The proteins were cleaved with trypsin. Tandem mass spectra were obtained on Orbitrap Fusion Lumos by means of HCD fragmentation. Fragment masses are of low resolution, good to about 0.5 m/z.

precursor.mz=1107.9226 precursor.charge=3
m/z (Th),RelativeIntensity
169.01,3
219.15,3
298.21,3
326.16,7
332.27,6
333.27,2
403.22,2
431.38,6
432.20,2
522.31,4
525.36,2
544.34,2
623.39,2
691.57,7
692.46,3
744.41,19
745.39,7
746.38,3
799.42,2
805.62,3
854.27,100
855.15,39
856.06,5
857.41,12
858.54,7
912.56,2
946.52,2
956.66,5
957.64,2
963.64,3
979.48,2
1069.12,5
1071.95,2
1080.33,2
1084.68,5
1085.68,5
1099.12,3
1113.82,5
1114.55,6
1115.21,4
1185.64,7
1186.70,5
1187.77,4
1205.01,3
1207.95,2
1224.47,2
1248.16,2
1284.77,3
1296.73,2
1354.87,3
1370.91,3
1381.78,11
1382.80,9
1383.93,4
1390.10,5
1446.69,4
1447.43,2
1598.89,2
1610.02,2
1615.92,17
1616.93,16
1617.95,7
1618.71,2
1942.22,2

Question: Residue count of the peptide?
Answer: 32 amino acid residues.

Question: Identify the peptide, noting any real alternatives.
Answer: AFLVIADSLQQKDGEPPMPVTGAVLPSGNTLR [99%]

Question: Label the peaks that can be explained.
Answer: 854.27 y17^2+ | 744.41 y7 | 1615.92 b15 | 1616.93 b15 isotope | 857.41 y8 or b16^2+ | 1381.78 y14 | 1382.80 y14 isotope | 1185.64 y12 | 745.39 y7 isotope | 691.57 y14^2+ | 431.38 b4 | 332.27 b3 | 1084.68 y11 | 956.66 y9 | 219.15 b2 | 1284.77 y13 | 805.62 y16^2+ | 957.64 y9 isotope | 544.34 b5 | 432.20 b4 isotope | 912.56 b9-H2O | 1610.02 y16